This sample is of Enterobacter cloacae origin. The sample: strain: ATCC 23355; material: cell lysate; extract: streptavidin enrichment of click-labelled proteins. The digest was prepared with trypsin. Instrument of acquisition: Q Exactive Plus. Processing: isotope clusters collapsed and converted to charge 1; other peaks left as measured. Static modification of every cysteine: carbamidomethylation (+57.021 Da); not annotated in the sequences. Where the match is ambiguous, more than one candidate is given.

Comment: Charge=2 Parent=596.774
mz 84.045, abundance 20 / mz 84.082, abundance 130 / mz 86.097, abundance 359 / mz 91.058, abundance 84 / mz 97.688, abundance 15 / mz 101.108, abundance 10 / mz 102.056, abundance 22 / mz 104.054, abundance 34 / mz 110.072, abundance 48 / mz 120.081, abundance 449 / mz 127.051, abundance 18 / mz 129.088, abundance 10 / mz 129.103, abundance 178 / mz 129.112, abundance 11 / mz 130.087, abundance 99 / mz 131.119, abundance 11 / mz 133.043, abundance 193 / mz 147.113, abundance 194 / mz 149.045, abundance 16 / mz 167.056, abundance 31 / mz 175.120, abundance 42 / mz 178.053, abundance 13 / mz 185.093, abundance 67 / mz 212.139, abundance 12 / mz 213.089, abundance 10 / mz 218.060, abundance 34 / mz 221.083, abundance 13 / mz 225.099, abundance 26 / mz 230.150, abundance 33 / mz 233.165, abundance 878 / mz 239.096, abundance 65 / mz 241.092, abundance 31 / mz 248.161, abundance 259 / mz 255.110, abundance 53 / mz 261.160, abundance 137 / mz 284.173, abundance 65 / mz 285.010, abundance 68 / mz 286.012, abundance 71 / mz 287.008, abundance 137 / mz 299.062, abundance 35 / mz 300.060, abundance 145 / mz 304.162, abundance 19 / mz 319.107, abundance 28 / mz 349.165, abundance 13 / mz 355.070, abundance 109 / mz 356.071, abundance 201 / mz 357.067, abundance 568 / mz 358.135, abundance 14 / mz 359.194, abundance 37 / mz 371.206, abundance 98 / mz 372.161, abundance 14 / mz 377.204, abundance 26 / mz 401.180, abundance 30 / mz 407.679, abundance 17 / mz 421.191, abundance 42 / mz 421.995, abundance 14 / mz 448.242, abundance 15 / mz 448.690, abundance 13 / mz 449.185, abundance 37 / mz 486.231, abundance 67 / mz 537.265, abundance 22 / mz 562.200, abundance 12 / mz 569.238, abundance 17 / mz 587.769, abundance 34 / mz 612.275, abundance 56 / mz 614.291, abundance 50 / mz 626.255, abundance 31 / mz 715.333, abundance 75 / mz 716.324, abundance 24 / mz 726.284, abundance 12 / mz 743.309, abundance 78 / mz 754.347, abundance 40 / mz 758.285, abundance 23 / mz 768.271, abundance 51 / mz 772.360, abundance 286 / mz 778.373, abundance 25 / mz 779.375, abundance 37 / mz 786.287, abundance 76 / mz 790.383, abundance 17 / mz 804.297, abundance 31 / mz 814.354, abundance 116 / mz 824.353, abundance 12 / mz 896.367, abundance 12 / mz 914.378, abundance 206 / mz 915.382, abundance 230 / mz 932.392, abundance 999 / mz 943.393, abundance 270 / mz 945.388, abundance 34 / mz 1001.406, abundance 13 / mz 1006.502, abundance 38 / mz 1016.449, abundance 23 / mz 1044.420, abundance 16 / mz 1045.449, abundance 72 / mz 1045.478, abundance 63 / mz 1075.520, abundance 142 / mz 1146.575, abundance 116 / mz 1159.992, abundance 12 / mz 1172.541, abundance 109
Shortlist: {"FICGTQDSHK": "99%"}
Chemical formula: C50H77N15O17S
Theoretical neutral mass: 1191.5343 Da
Share of listed intensity explained: 56%
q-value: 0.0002
Measured neutral mass: 1191.533 Da
Residues the ladder does not order: none
Interpreted peaks: 147.113 is y1, 284.173 is y2, 371.206 is y3, 486.231 is y4, 614.291 is y5, 715.333 is y6, 772.360 is y7, 932.392 is y8, 1045.478 is y9, 261.160 is b2, 421.191 is b3, 129.103 is y1-H2O, 130.087 is y1-NH3, 349.165 is y6-H2O++, 754.347 is y7-H2O, 914.378 is y8-H2O, 233.165 is a2, 587.769 is parent-H2O++, 218.060 is int(CG), 225.099 is int(SH), 319.107 is int(CGT), 84.045 is imm Q-NH3, 84.082 is imm K-NH3, 86.097 is imm L/I, 101.108 is imm K, 110.072 is imm H, 120.081 is imm F, 133.043 is imm C(cam), 915.382 is y8-H2O isotope